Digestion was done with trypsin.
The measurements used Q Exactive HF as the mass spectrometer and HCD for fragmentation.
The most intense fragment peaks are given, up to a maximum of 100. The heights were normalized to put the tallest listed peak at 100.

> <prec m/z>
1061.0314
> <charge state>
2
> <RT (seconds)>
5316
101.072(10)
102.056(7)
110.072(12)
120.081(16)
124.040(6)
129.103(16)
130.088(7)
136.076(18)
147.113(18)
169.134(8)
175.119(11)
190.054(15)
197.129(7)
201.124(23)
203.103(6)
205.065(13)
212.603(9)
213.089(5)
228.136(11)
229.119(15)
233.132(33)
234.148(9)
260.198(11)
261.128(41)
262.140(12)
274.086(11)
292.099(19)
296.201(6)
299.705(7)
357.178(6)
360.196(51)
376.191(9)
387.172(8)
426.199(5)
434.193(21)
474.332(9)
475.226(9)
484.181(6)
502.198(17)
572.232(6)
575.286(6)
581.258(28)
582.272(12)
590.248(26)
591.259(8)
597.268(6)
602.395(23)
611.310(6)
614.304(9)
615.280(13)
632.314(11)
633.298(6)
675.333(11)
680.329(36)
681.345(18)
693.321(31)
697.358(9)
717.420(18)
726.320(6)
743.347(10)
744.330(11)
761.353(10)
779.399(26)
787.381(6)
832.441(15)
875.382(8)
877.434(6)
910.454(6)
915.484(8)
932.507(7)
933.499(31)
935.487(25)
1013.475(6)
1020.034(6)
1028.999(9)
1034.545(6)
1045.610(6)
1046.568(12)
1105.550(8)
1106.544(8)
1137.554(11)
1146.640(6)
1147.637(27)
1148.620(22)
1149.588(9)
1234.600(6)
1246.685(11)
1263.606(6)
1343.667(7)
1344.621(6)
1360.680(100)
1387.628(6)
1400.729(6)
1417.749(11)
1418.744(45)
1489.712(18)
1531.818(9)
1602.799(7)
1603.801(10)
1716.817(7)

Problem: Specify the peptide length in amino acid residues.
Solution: Length: 20 residues.

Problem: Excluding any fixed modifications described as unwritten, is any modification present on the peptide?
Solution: Yes (oxidation on M1 and deamidation on N13).

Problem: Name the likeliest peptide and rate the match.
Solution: M[+15.9949]LVDDIGDVTITN[+0.9840]DGATILK
Probability: 90%

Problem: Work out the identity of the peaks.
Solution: 147.113 = y1; 260.198 = y2; 474.332 = y4; 602.395 = y6; 717.420 = y7; 832.441 = y8; 933.499 = y9; 1046.568 = y10; 1147.637 = y11; 1246.685 = y12; 1418.744 = y14; 1531.818 = y15; 261.128 = b2; 360.196 = b3; 475.226 = b4; 590.248 = b5; 875.382 = b8; 129.103 = y1-H2O; 130.088 = y1-NH3; 915.484 = y9-H2O; 1400.729 = y14-H2O; 197.129 = b2-CH4SO; 572.232 = b5-H2O; 910.454 = b9-CH4SO; 1387.628 = b13-NH3; 233.132 = a2

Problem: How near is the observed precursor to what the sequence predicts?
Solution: m/z calculated: 1061.0352. Resulting error: -3.6 ppm.

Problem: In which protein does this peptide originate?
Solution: T-complex protein 1 subunit alpha (TCP1, P17987), residues 44 to 63.